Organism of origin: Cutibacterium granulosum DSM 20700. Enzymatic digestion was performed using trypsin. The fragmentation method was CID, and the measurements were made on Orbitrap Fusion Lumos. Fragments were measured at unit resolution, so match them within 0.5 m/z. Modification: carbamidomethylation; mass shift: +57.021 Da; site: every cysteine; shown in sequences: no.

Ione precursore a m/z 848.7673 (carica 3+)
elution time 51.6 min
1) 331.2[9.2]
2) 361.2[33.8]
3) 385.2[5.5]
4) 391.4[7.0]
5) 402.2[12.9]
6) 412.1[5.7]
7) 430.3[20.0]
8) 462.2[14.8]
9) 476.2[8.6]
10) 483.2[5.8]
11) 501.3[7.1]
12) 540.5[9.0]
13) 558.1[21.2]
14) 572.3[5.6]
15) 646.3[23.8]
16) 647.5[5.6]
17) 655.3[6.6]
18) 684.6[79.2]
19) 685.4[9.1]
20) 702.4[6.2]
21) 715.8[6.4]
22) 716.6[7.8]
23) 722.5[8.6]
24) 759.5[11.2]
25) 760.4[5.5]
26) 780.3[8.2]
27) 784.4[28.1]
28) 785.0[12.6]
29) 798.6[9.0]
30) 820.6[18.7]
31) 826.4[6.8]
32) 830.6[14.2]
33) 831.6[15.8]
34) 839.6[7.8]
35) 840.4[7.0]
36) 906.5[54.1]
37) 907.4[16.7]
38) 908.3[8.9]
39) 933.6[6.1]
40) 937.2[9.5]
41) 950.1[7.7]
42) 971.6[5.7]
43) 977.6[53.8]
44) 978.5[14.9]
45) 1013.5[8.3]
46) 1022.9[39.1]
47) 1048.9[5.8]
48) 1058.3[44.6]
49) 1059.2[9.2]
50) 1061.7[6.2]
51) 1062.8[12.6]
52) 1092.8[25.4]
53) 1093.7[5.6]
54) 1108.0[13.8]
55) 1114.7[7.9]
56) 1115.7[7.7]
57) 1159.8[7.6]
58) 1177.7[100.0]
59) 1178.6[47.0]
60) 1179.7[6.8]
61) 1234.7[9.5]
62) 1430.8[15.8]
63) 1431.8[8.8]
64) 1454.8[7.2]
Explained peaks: 361.2 y3, 476.2 y4, 646.3 y6, 759.5 y7, 906.5 y8, 977.6 y9, 1114.7 y10, 558.1 y10²⁺, 684.6 y13²⁺, 1062.8 b9, 1177.7 b10, 1234.7 b11, 1430.8 b13, 784.4 b14²⁺, 950.1 b17²⁺, 1092.8 b20²⁺, 760.4 y7 iso1, 907.4 y8 iso1, 978.5 y9 iso1, 1178.6 b10 iso1, 1431.8 b13 iso1
Plausible peptides:
#1 AHLDRIEQVDGPVHAFLAVDGER | 90%
Modifications: none | Calculated mass: 2543.2881 Da | Precursor mass error: -3.1 ppm | Cleavages seen: 10 of 22 | Protein: Glutamyl-tRNA(Gln) amidotransferase subunit A (gatA, A0A9X5LTY4) | Neutral mass: 2543.280 Da